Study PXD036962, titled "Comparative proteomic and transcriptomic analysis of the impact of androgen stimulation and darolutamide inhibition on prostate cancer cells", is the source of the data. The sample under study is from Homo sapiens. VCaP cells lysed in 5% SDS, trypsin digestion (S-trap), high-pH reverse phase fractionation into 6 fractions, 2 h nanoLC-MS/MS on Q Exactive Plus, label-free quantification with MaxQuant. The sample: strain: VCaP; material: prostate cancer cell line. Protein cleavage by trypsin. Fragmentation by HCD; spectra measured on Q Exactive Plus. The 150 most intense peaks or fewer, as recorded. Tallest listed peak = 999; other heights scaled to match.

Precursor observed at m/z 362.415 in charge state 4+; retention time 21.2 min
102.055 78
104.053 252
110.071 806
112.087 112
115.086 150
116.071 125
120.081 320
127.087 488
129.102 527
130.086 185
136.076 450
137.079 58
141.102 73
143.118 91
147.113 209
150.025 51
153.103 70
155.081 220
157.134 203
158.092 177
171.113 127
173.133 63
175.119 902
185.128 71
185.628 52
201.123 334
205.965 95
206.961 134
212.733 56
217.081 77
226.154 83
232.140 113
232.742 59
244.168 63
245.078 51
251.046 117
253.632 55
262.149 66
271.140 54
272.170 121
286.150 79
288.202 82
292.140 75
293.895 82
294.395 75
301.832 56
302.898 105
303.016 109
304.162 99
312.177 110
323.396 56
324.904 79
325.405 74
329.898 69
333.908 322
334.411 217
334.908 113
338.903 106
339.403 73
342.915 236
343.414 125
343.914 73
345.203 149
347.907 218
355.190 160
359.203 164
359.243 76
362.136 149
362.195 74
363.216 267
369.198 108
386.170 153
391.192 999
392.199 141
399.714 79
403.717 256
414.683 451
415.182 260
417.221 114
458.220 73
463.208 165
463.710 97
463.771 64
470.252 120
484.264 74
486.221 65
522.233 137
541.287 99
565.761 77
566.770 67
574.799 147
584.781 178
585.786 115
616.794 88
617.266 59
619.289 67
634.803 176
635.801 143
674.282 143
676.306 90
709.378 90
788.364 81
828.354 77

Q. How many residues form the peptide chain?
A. 13 residues in total.

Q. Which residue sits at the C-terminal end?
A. It is arginine (R).

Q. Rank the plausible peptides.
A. GPPNHHMGPMSER
Certainty: 99%

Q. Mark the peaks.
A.
m/z 102.055: imm(E)
m/z 104.053: imm(M)
m/z 110.071: imm(H)
m/z 112.087: imm(R-NH3)
m/z 127.087: a2
m/z 155.081: b2
m/z 158.092: y1-NH3
m/z 175.119: y1
m/z 286.150: y2-H2O
m/z 304.162: y2
m/z 386.170: b7++
m/z 391.192: y3
m/z 392.199: y3 isotope
m/z 414.683: b8++
m/z 415.182: b8++ isotope
m/z 463.208: b9++
m/z 463.710: b9++ isotope
m/z 486.221: internal PNHH
m/z 522.233: y4
m/z 619.289: y5
m/z 674.282: internal PNHHMG
m/z 676.306: y6
m/z 828.354: b8